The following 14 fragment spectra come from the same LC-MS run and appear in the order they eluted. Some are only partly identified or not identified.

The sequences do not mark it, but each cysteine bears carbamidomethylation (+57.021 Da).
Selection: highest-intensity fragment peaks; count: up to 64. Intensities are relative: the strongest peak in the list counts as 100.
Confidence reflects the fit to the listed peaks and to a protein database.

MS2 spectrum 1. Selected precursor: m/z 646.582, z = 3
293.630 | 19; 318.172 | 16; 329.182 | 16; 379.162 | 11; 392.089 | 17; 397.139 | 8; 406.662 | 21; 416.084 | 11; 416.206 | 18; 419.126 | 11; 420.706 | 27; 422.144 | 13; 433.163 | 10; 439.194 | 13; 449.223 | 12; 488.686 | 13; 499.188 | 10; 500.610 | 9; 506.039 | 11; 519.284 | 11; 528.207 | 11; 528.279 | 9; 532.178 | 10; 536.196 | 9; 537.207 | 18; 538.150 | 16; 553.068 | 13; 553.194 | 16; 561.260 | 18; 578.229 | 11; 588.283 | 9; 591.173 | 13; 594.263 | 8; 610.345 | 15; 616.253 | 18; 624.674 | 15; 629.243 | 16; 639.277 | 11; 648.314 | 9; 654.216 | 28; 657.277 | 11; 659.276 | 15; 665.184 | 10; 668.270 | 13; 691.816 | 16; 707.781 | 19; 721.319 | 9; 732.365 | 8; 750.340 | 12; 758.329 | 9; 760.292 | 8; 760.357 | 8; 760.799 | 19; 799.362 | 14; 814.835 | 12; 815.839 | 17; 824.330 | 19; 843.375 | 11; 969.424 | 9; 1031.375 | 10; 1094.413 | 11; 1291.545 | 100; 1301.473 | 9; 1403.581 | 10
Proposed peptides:
* MCQDLNECETAHNCR, 0.45
* MCQDINECETAHNCR, 0.45
The sequence fits with Ile and with Leu.
Peaks accounted for, taking the likeliest candidate:
y4++ 293.63
y13-H2O++ 814.84
y5 657.28
y11 1403.58
y6 758.33

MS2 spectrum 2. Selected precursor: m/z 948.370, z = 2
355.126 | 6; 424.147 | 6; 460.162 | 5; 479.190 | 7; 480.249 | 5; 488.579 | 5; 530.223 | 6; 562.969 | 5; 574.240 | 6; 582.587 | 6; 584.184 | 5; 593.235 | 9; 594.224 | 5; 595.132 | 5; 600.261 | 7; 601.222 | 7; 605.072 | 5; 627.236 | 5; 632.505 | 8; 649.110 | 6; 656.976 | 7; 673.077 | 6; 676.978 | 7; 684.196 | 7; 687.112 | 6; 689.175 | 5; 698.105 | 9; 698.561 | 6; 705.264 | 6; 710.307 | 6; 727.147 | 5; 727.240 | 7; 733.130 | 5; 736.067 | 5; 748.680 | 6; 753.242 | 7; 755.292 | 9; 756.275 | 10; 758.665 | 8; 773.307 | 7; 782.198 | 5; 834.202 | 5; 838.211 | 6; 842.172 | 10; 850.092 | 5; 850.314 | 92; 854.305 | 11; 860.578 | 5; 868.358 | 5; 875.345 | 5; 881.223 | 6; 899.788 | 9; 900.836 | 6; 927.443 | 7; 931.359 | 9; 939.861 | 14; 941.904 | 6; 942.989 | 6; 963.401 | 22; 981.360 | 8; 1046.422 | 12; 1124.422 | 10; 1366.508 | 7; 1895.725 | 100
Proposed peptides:
* ATGDNANECLPCDCNGK, 0.90
Order not shown by the fragments: A1-A6, N7-E8, P11-C12, D13-K17
Peaks accounted for:
precursor 1895.73
y7 850.31
y8 963.40
precursor-NH3++ 939.86
b10 1046.42
b8-NH3 756.28
b8-H2O 755.29
y5 593.24
b8 773.31
y11 1366.51
b6 530.22
b7-NH3 627.24

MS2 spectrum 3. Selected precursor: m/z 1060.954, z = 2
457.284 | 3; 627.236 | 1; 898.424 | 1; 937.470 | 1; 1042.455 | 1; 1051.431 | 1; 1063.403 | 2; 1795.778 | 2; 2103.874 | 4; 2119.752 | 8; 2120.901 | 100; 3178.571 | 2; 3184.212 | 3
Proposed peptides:
* NPDGDQGGPWCYTTDPGKR, 0.60
Peaks accounted for:
precursor 2120.90
y4 457.28
b6 627.24
y8 937.47

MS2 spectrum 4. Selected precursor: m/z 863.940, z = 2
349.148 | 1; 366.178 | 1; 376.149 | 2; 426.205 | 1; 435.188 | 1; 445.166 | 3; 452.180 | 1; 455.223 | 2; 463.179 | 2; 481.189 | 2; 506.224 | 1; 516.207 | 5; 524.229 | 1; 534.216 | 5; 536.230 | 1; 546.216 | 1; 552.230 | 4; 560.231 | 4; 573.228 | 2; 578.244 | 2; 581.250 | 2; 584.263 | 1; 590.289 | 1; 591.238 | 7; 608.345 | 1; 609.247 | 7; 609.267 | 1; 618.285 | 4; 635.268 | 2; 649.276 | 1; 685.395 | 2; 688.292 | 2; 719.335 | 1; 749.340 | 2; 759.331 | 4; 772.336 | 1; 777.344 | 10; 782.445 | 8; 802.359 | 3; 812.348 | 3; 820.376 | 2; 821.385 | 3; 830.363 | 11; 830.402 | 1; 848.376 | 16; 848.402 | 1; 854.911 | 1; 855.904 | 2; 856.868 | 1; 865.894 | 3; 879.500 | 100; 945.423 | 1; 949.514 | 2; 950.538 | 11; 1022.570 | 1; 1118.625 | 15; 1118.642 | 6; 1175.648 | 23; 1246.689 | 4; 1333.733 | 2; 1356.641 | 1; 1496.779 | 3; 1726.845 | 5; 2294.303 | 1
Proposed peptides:
* ETYSAGPAAPPPISGGVR, 0.99
Order not shown by the fragments: E1-T2, P7-A8, P12-R18
Peaks accounted for:
y9 879.50
y13 1175.65
b9 848.38
y12 1118.63
b9-H2O 830.36
y10 950.54
b8 777.34
y8 782.45
b6-H2O 591.24
b6 609.25
b5-H2O 534.22
b5 552.23
y14 1246.69
b8-H2O 759.33
y16 1496.78
b4-H2O 463.18
a8 749.34
b7-H2O 688.29
a9 820.38
y15 1333.73
b3-H2O 376.15
b4 481.19
y7 685.40
b10 945.42
a5 524.23

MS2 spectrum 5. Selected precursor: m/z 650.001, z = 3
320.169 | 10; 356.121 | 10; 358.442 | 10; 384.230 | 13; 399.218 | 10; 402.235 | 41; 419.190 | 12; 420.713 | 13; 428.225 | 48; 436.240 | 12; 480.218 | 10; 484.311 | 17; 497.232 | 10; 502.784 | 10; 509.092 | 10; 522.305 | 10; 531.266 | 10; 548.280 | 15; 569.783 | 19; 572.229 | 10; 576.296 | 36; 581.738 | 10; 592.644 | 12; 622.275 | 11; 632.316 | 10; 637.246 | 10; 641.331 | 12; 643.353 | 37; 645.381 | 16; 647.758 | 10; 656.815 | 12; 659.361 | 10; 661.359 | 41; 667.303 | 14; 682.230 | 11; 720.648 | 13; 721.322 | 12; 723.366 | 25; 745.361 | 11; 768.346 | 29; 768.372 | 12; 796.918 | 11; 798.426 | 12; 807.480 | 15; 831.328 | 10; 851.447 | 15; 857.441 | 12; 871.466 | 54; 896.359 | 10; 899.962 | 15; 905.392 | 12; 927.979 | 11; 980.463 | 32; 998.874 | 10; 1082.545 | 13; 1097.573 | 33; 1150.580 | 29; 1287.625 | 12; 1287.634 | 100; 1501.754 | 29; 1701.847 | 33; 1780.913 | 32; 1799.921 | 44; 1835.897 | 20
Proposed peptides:
* YPSLSLHGIEGAFSDVGAK, 0.90
Order not shown by the fragments: Y1-S5, G11-A12, S14-K19
Peaks accounted for:
y13 1287.63
b8++ 428.23
b6 661.36
b6-H2O 643.35
y6 576.30
b10 1097.57
y10 980.46
y12 1150.58
y7 723.37
y9 851.45
b5 548.28
b7 798.43

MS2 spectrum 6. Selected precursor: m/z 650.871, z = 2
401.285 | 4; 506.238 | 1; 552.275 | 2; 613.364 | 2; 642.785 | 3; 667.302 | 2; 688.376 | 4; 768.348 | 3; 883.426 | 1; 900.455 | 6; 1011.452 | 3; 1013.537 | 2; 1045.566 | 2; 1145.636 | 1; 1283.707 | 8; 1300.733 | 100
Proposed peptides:
* RVFGVEPDLIR, 0.90
Order not shown by the fragments: R1-V2, F3-E6, P7-D8, I10-R11
Peaks accounted for:
precursor 1300.73
b8 900.46
b6 688.38
y3 401.29
y5 613.36
b9 1013.54
y9 1045.57
b8-NH3 883.43

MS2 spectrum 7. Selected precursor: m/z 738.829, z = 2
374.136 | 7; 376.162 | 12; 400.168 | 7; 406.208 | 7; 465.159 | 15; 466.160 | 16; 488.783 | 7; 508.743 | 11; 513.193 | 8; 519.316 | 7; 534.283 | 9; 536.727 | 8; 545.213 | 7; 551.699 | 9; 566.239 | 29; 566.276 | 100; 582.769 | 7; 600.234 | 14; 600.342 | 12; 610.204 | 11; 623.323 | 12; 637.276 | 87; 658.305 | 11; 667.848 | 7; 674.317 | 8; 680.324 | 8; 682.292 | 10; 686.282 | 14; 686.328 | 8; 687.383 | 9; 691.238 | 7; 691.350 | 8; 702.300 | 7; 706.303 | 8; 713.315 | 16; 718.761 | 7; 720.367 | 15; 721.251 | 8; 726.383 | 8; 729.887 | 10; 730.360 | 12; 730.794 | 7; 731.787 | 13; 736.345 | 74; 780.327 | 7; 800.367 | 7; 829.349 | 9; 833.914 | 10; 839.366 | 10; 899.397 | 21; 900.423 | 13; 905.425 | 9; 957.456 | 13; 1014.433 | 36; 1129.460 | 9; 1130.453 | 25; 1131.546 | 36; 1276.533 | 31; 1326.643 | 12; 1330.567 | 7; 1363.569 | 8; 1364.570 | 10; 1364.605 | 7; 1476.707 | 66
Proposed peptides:
* ISFDDYVACCVK, 0.99
Order not shown by the fragments: C10-V11
Peaks accounted for:
y5 637.28
y6 736.35
y8 1014.43
y10 1276.53
y4 566.24
y7 899.40
int SFDD 465.16
y11++ 682.29
y11 isotope 1364.57
y9 1129.46
y11 1363.57
y3 406.21
b11 1330.57

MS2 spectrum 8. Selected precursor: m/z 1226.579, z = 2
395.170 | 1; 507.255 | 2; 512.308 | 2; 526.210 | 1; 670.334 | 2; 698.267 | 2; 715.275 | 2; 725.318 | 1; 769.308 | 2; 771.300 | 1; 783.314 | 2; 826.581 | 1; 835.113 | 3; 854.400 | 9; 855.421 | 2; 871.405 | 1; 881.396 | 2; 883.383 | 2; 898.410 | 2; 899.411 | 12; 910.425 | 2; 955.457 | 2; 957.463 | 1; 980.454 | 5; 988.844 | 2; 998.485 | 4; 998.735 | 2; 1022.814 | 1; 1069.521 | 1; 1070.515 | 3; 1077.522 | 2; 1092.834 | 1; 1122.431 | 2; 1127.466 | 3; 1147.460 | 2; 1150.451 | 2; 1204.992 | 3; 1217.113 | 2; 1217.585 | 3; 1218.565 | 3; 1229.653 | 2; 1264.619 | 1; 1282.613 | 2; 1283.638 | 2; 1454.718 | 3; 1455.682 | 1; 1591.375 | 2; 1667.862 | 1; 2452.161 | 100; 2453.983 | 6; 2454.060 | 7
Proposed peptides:
* EVANEGDALVAGGVSQTPSYLSCK, 0.90
Order not shown by the fragments: E1-L9, G12-V14, S15-Q16, P18-S19, L21-K24
Peaks accounted for:
precursor 2452.16
b9 899.41
y7 854.40
b10-H2O 980.45
b10 998.49
precursor-H2O++ 1217.59
y14 1454.72
y4 507.26
b7-NH3 698.27
y5 670.33
b14 1282.61
b8-NH3 769.31
y8 955.46
b9-H2O 881.40
b5-NH3 526.21
b11 1069.52
b14-H2O 1264.62

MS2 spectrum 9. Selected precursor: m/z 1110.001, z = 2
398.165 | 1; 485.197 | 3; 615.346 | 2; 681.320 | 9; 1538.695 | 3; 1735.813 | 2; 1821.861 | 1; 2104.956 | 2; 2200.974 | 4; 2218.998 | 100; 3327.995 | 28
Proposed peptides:
* NPDASPVPWCYTTDPTLER, 0.90
Order not shown by the fragments: P2-A4, P6-V7, P8-D14, P15-R19
Peaks accounted for:
precursor 2219.00
b7 681.32
b5 485.20
y12 1538.70
y5 615.35
y18 2104.96
y15 1821.86
b4 398.17

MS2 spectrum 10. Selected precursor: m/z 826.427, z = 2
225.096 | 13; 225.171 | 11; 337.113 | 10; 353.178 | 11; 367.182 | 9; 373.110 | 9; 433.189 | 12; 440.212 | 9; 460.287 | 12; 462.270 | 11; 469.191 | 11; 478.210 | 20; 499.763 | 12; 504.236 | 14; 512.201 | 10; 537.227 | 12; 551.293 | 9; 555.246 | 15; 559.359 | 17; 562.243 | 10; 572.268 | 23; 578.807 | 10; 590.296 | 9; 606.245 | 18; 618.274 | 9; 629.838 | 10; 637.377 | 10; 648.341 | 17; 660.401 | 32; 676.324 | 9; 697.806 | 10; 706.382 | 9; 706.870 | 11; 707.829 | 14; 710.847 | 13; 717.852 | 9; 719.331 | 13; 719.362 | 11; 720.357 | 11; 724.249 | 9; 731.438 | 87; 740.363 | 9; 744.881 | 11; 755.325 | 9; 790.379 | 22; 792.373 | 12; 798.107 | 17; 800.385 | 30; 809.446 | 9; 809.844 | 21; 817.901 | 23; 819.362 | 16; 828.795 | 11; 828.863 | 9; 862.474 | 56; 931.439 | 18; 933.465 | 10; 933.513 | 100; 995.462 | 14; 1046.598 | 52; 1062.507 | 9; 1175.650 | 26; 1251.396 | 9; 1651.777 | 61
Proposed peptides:
* FSNQEIAMATVTALR, 0.99
Order not shown by the fragments: F1-Q4, T12-R15
Peaks accounted for:
y9 933.51
y7 731.44
y8 862.47
y10 1046.60
y6 660.40
y11 1175.65
precursor-NH3++ 817.90
b7 790.38
b5 606.25
y5 559.36
b6 719.33
y4 460.29

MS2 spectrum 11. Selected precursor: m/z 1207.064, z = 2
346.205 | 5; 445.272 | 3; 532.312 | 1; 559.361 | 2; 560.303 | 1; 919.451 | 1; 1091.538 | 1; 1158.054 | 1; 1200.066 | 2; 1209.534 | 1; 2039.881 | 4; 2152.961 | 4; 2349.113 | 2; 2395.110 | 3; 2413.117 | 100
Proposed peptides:
* FIIEGM(+15.99)EETGSNGLDDMIVAQK, 0.85
Order not shown by the fragments: F1-I2, E4-G5, M6-L14, D15-I18, A20-K22
Peaks accounted for:
precursor 2413.12
y3 346.21
y19 2039.88
y20 2152.96
y4 445.27
y8 919.45
b5 560.30
a5 532.31

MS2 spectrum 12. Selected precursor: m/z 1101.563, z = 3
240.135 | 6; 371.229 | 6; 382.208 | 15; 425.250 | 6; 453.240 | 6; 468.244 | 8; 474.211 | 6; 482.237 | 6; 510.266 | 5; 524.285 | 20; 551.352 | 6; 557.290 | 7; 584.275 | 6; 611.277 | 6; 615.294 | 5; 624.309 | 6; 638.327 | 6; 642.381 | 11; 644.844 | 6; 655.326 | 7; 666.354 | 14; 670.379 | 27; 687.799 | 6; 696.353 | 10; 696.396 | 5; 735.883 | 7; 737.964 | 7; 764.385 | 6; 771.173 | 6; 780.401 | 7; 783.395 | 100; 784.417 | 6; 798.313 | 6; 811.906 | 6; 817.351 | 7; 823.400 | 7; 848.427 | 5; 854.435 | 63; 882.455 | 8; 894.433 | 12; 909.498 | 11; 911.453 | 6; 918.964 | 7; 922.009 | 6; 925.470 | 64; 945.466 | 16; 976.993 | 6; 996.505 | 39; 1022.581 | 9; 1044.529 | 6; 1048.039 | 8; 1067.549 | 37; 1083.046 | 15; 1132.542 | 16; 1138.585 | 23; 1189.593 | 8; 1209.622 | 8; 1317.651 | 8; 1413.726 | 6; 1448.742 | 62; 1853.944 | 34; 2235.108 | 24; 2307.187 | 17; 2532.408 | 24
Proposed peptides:
* ALASVDIGSLICNVGAGGGAAPAAAAAAAAPAGGDAPAK, 0.90
Order not shown by the fragments: A1-D6, G8-V14, G15-A21, P22-A24, P31-K39
Peaks accounted for:
y9 783.40
y11 925.47
y10 854.44
y18 1448.74
y12 996.51
y13 1067.55
b7 670.38
y14 1138.59
b27 2307.19
y25++ 945.47
int PAAAA 382.21
b10-H2O 909.50
a7 642.38
b11-H2O 1022.58
y15 1209.62
b6 557.29
int AAP 240.14
b14 1413.73
int LASV 371.23

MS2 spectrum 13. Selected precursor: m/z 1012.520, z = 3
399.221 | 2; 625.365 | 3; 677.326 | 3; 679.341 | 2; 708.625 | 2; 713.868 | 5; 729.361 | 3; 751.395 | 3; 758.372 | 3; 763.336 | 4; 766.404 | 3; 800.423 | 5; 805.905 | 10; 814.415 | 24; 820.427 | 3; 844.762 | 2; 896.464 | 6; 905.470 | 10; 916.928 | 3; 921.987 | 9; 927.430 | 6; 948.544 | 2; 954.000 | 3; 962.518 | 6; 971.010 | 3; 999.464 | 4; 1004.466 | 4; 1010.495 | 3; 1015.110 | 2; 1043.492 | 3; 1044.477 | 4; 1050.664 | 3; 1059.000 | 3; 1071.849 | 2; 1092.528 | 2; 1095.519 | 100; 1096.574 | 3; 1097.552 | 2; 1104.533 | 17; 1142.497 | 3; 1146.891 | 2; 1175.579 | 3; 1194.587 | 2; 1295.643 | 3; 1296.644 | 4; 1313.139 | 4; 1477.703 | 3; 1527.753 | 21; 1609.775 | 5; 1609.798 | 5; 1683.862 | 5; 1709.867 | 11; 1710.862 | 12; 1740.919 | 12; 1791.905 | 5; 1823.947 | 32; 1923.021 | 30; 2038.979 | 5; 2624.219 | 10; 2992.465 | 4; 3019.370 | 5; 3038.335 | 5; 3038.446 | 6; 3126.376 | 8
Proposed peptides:
* TLAQDFAEQPIKDAVITVPAYFNQAER, 0.90
Order not shown by the fragments: T1-Q9, P10-D13, A14-V15, P19-A20, Y21-R27
Peaks accounted for:
y9 1095.52
b17-H2O 1823.95
b18-H2O 1923.02
b15++ 814.42
b16 1740.92
b15-NH3++ 805.91
b18-NH3++ 962.52
y7 927.43
b15-H2O 1609.80
b9 1004.47
y11 isotope 1296.64
y11 1295.64
b18++ 971.01
b13++ 729.36
int DAVI 399.22
y10 1194.59

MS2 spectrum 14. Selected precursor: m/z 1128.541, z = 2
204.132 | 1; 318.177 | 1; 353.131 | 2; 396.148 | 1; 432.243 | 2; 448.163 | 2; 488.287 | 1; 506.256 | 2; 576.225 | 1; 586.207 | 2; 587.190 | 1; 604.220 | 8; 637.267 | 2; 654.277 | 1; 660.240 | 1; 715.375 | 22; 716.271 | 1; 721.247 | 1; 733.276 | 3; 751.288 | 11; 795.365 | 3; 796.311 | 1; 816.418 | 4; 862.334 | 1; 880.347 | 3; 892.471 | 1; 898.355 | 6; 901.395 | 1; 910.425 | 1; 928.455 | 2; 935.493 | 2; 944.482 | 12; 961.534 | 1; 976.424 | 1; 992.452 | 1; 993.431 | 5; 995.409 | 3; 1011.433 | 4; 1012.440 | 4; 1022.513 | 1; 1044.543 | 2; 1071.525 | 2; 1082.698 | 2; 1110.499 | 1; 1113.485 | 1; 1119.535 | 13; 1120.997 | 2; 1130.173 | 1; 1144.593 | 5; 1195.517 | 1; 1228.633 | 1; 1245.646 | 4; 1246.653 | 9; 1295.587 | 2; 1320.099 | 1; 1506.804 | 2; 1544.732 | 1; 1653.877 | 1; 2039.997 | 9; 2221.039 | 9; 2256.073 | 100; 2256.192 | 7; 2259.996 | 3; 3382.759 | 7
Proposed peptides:
* DTNGSQFFITTVETPWLDGK, 0.90
Order not shown by the fragments: D1-T2, N3-Q6, F8-I9, V12-E13, P15-W16, L17-D18, G19-K20
Peaks accounted for:
precursor 2256.07
y6 715.38
precursor-H2O++ 1119.54
y18 2040.00
y11 1246.65
b9-NH3 993.43
y7 816.42
b7-NH3 733.28
b8-NH3 880.35
y8-NH3 928.46
y4 432.24
y9 1044.54
b6-NH3 586.21
y13 1506.80
b11-NH3 1195.52
y11-H2O 1228.63
y2 204.13
y14 1653.88
b9-H2O 992.45

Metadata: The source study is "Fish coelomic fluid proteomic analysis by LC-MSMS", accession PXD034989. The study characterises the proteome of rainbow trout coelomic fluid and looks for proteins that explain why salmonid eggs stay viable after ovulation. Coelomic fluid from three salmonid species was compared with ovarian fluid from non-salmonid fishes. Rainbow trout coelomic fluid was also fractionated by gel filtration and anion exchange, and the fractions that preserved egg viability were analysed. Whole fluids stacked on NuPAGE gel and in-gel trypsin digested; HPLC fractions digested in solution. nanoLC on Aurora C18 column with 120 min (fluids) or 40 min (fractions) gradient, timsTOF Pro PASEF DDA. Proteins were proteolysed with trypsin. Spectra from timsTOF Pro.